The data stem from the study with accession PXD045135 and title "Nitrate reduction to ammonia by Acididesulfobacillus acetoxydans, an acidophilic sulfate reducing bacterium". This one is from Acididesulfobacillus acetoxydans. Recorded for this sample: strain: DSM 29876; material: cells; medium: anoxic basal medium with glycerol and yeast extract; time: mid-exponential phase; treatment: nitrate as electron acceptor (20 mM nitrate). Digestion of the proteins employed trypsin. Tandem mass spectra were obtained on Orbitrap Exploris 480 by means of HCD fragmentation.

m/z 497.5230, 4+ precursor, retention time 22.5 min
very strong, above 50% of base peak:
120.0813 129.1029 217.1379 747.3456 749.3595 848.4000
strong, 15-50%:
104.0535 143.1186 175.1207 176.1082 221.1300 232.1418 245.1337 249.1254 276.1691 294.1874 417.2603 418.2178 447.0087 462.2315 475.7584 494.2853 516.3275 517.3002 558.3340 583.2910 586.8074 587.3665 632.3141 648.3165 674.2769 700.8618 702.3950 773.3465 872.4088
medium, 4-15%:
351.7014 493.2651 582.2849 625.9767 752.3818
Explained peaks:
417.2603 y3 +NRK
516.3275 y4 +V
587.3665 y5 +A
294.1874 y5(2+)
702.3950 y6 +D
351.7014 y6(2+)
494.2853 y9(2+) +ATL
558.3340 y10(2+) +K
447.0087 y16(4+)
674.2769 b6
773.3465 b7 +V
872.4088 b8 +V
586.8074 b11(2+) +KAT
700.8618 b13(2+) +LD
129.1029 y1-H2O
493.2651 precursor-NH3(4+)
Proposed peptide: SDDREAVVKATLDAVNRK (prob. 0.99)
Modified residues: none | Elemental formula: C82H143N27O30 | Calculated mass: 1986.0494 Da | Intensity explained: 40% | Neutral mass: 1986.063 Da